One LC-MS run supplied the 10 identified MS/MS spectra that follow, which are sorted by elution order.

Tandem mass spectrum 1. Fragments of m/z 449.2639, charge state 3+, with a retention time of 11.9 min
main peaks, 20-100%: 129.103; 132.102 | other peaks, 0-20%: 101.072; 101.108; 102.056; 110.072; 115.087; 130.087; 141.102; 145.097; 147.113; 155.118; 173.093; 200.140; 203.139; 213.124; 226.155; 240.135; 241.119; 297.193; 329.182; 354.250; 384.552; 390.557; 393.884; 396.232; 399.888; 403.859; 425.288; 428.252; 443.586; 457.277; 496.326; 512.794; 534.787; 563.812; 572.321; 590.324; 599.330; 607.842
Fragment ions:
| m/z | ion |
|---|---|
| 132.102 | y1 +L |
| 203.139 | y2 +A |
| 329.182 | b3 +KEA |
| 457.277 | b4 +K |
| 572.321 | b10²⁺ |
| 607.842 | b11²⁺ +A |
| 240.135 | b2-H2O |
| 241.119 | b2-NH3 |
| 512.794 | b9-H2O²⁺ |
| 563.812 | b10-NH3²⁺ |
| 599.330 | b11-NH3²⁺ |
| 101.108 | a1 |
| 443.586 | p-NH3³⁺ |
| 102.056 | immonium E |
Best candidate: KEAKEKAKETAL
Confidence: 0.90
Mass error: +6.4 ppm | Bond coverage: 4 of 11 | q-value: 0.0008 | Order not fixed by the main ion series: K1-A3, E5-T10

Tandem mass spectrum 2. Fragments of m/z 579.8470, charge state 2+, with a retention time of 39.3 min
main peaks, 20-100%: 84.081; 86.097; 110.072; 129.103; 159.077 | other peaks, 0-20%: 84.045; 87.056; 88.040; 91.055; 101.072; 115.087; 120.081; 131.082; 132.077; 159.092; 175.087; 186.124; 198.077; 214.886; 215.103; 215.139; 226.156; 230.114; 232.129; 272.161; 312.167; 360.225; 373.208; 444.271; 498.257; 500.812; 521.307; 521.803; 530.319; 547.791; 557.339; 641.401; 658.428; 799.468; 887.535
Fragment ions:
| m/z | ion |
|---|---|
| 232.129 | y2 +NV |
| 360.225 | y3 +K |
| 658.428 | y6 +KGL |
| 887.535 | y8 +TQ |
| 444.271 | y8²⁺ |
| 500.812 | y9²⁺ +L |
| 159.077 | b2 +SA |
| 272.161 | b3 +L |
| 373.208 | b4 +T |
| 799.468 | b8 |
| 521.307 | b10²⁺ +KN |
| 215.103 | y2-NH3 |
| 641.401 | y6-NH3 |
| 131.082 | a2 |
| 84.045 | immonium Q-NH3 |
| 84.081 | immonium K-NH3 |
| 86.097 | immonium L/I |
| 87.056 | immonium N |
| 101.072 | immonium Q |
| 521.803 | b10²⁺ 13C |
Best candidate: SALTQKGLKNV
Confidence: 0.99
Mass error: +2.3 ppm | Bond coverage: 7 of 10 | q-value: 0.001 | Order not fixed by the main ion series: S1-A2, K6-L8

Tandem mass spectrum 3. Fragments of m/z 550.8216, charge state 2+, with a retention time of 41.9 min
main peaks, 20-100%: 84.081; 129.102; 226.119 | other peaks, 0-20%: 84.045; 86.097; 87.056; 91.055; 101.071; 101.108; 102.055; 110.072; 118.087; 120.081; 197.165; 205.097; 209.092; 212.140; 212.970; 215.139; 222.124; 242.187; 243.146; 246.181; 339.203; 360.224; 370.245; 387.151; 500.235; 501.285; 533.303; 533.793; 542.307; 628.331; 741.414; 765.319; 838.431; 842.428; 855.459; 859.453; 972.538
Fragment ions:
| m/z | ion |
|---|---|
| 118.087 | y1 +V |
| 246.181 | y2 +K |
| 360.224 | y3 +N |
| 859.453 | y7 |
| 972.538 | y8 +L |
| 242.187 | b2 +KL |
| 370.245 | b3 +Q |
| 628.331 | b5 +EE |
| 741.414 | b6 +L |
| 855.459 | b7 +N |
| 842.428 | y7-NH3 |
| 838.431 | b7-NH3 |
| 101.108 | a1 |
| 542.307 | p-NH3²⁺ |
| 387.151 | int QEE |
| 500.235 | int LQEE |
| 84.045 | immonium E-H2O |
| 84.081 | immonium K-NH3 |
| 86.097 | immonium L/I |
| 87.056 | immonium N |
| 101.071 | immonium Q |
| 102.055 | immonium E |
Best candidate: KLQEELNKV
Confidence: 0.99
Mass error: +4.5 ppm | Bond coverage: 7 of 8 | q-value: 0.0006 | Order not fixed by the main ion series: none

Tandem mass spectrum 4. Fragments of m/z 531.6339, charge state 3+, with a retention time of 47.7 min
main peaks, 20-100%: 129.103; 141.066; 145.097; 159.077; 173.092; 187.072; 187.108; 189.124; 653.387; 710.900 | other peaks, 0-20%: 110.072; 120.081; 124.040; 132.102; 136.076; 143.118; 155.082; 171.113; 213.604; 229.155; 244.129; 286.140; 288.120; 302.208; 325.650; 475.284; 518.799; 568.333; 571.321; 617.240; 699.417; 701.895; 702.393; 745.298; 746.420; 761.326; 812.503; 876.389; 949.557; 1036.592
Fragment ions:
| m/z | ion |
|---|---|
| 187.108 | y2 +PA |
| 244.129 | y3 +G |
| 571.321 | y6 +KQA |
| 699.417 | y7 +K |
| 812.503 | y8 +L |
| 949.557 | y9 +H |
| 475.284 | y9²⁺ |
| 1036.592 | y10 +S |
| 518.799 | y10²⁺ |
| 568.333 | y11²⁺ +V |
| 653.387 | y13²⁺ +GI |
| 710.900 | y14²⁺ +D |
| 746.420 | y15²⁺ +A |
| 173.092 | b2 +TA |
| 288.120 | b3 +D |
| 701.895 | y14-H2O²⁺ |
| 702.393 | y14-NH3²⁺ |
| 155.082 | b2-H2O |
| 145.097 | a2 |
| 143.118 | int GI-CO |
| 159.077 | int AD-CO |
| 171.113 | int GI |
| 187.072 | int AD |
| 286.140 | int DGI |
| 110.072 | immonium H |
Best candidate: TADGIVSHLKKQAGPA
Confidence: 0.99
Mass error: +7.3 ppm | Bond coverage: 11 of 15 | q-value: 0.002 | Order not fixed by the main ion series: G4-I5, K11-A13, P15-A16

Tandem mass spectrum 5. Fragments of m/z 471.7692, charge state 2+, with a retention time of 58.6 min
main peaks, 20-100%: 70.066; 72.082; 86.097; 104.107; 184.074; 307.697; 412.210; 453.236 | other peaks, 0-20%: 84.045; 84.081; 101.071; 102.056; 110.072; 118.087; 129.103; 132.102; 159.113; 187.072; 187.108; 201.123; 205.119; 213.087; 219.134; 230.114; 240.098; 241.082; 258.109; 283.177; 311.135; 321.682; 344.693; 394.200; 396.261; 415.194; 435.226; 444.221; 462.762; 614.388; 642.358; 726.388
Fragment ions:
| m/z | ion |
|---|---|
| 132.102 | y1 +L |
| 219.134 | y2 +S |
| 614.388 | y6 |
| 307.697 | y6²⁺ |
| 258.109 | b2 +QE |
| 201.123 | y2-H2O |
| 240.098 | b2-H2O |
| 241.082 | b2-NH3 |
| 311.135 | b3-H2O |
| 101.071 | a1 |
| 230.114 | a2 |
| 462.762 | p-H2O²⁺ |
| 283.177 | int PGK |
| 396.261 | int PGKL |
| 70.066 | immonium P |
| 84.045 | immonium E-H2O |
| 84.081 | immonium K-NH3 |
| 86.097 | immonium L/I |
| 102.056 | immonium E |
Best candidate: QEAPGKLSL
Confidence: 0.98
Mass error: +6.0 ppm | Bond coverage: 4 of 8 | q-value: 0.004 | Order not fixed by the main ion series: Q1-E2, P4-L7

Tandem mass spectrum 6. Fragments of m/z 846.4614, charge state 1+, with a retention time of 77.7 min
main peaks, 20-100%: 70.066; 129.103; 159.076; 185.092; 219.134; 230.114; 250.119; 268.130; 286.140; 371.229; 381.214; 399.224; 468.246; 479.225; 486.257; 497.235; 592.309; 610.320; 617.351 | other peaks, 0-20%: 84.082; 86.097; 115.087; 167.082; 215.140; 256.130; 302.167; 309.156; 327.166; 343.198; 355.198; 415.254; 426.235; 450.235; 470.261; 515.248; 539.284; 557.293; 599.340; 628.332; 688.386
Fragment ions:
| m/z | ion |
|---|---|
| 219.134 | y2 +SL |
| 617.351 | y6 |
| 688.386 | y7 +A |
| 159.076 | b2 +SA |
| 230.114 | b3 +A |
| 327.166 | b4 +P |
| 515.248 | b6 +ST |
| 628.332 | b7 +L |
| 415.254 | y4-H2O |
| 599.340 | y6-H2O |
| 309.156 | b4-H2O |
| 497.235 | b6-H2O |
| 610.320 | b7-H2O |
| 256.130 | int APS |
| 268.130 | int PST-H2O |
| 286.140 | int PST |
| 399.224 | int PSTL |
| 486.257 | int PSTLS |
| 70.066 | immonium P |
| 86.097 | immonium L/I |
Best candidate: SAAPSTLSL
Confidence: 0.99
Mass error: +5.5 ppm | Bond coverage: 5 of 8 | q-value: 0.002 | Order not fixed by the main ion series: S1-A2, S5-T6, S8-L9

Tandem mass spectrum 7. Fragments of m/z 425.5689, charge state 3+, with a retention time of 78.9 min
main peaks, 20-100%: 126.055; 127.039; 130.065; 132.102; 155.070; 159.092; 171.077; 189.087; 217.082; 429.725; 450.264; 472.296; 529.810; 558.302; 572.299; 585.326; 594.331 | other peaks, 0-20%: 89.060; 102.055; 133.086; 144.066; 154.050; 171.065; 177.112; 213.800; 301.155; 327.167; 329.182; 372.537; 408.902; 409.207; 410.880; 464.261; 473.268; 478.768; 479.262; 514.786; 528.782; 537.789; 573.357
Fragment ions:
| m/z | ion |
|---|---|
| 132.102 | y1 +L |
| 573.357 | y4 +RVW |
| 472.296 | y7²⁺ +RTI |
| 529.810 | y8²⁺ +D |
| 594.331 | y9²⁺ +E |
| 217.082 | b2 +SE |
| 429.725 | b7²⁺ |
| 479.262 | b8²⁺ +V |
| 572.299 | b9²⁺ +W |
| 585.326 | y9-H2O²⁺ |
| 189.087 | a2 |
| 102.055 | immonium E |
| 159.092 | immonium W |
Best candidate: SEDRTIRVWL
Confidence: 0.99
Mass error: +5.5 ppm | Bond coverage: 7 of 9 | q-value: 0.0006 | Order not fixed by the main ion series: R4-I6

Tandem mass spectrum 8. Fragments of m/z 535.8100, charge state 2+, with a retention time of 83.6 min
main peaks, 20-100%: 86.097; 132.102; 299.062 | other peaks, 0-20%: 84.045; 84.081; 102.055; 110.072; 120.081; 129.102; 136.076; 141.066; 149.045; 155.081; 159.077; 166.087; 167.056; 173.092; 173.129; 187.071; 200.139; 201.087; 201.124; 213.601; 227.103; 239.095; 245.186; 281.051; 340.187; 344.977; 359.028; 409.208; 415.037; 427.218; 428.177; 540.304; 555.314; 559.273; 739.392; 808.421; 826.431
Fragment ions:
| m/z | ion |
|---|---|
| 132.102 | y1 +L |
| 245.186 | y2 +L |
| 201.087 | b2 +AE |
| 739.392 | b7 |
| 826.431 | b8 +S |
| 808.421 | b8-H2O |
| 173.092 | a2 |
| 173.129 | int LS-CO |
| 200.139 | int AK |
| 201.124 | int LS |
| 227.103 | int PE |
| 340.187 | int PEL |
| 427.218 | int PELS |
| 540.304 | int PELSL |
| 84.045 | immonium E-H2O |
| 84.081 | immonium K-NH3 |
| 86.097 | immonium L/I |
| 102.055 | immonium E |
Best candidate: AEAKPELSLL
Confidence: 0.85
Mass error: +3.3 ppm | Bond coverage: 4 of 9 | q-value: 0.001 | Order not fixed by the main ion series: A1-E2, A3-L7

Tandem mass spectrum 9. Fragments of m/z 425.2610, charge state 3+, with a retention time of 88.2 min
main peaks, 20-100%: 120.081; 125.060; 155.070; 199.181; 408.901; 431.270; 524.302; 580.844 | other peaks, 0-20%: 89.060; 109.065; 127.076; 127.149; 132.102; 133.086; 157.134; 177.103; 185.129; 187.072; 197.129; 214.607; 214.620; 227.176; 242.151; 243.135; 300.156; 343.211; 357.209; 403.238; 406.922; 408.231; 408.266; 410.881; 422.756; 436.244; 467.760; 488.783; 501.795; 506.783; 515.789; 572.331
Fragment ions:
| m/z | ion |
|---|---|
| 132.102 | y1 +L |
| 431.270 | y7²⁺ |
| 488.783 | y8²⁺ +D |
| 524.302 | y9²⁺ +A |
| 580.844 | y10²⁺ +L |
| 227.176 | b2 +LL |
| 242.151 | y2-H2O |
| 243.135 | y2-NH3 |
| 422.756 | y7-NH3²⁺ |
| 515.789 | y9-NH3²⁺ |
| 572.331 | y10-NH3²⁺ |
| 199.181 | a2 |
| 157.134 | int LA-CO |
| 185.129 | int LA |
| 187.072 | int AD |
| 300.156 | int LAD |
| 120.081 | immonium F |
Best candidate: LLADIRKGFQL
Confidence: 0.99
Mass error: +4.5 ppm | Bond coverage: 5 of 10 | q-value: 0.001 | Order not fixed by the main ion series: I5-Q10

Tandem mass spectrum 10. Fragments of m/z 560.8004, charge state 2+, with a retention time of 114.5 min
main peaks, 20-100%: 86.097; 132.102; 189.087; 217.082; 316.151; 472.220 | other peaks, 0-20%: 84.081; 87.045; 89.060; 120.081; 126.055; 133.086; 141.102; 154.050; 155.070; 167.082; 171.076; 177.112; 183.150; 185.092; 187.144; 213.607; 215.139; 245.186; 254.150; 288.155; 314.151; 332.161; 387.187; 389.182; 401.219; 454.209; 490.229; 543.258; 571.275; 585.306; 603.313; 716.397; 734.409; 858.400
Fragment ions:
| m/z | ion |
|---|---|
| 132.102 | y1 +L |
| 245.186 | y2 +L |
| 734.409 | y7 |
| 217.082 | b2 +SE |
| 316.151 | b3 +V |
| 387.187 | b4 +A |
| 571.275 | b6 +PS |
| 716.397 | y7-H2O |
| 858.400 | b9-H2O |
| 189.087 | a2 |
| 288.155 | a3 |
| 167.082 | int PS-H2O |
| 185.092 | int PS |
| 187.144 | int TL-CO |
| 215.139 | int TL |
| 314.151 | int PSF-H2O |
| 332.161 | int PSF |
| 389.182 | int PSFG |
| 490.229 | int PSFGT |
| 603.313 | int PSFGTL |
| 86.097 | immonium L/I |
| 120.081 | immonium F |
Best candidate: SEVAPSFGTLL
Confidence: 0.99
Mass error: +4.5 ppm | Bond coverage: 6 of 10 | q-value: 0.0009 | Order not fixed by the main ion series: S1-E2, P5-S6, F7-T9

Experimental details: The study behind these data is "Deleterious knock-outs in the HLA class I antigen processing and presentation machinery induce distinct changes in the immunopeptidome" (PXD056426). Source species: Homo sapiens. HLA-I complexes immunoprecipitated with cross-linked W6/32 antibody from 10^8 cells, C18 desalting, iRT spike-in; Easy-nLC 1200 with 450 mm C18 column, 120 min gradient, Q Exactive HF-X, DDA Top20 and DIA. Experimental condition: strain: HAP1; material: cultured cells; extract: HLA class I immunopeptides (W6/32 immunoprecipitation). Enzyme field: none; sample not digested. Ion dissociation was performed by HCD.